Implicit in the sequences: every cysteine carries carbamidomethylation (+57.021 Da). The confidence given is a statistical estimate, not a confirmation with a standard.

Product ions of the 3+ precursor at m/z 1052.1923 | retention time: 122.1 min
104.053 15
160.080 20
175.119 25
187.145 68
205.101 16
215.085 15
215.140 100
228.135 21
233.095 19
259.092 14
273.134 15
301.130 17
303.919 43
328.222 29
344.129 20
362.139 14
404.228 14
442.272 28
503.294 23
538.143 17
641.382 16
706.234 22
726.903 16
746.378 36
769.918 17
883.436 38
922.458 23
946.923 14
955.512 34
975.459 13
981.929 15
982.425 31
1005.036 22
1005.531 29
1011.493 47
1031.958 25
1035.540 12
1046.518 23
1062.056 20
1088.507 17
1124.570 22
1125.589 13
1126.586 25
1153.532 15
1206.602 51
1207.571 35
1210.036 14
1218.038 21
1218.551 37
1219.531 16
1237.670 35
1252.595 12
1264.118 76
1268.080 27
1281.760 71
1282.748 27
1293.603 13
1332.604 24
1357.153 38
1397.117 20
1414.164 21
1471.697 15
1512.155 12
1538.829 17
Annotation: none made
Call: no peptide assigned

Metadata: Sample species: Mus musculus. Experimental condition: genotype: wild type; health: healthy. Peptides were produced with trypsin as the protease. The instrument was Q Exactive HF-X, and the fragmentation method was HCD.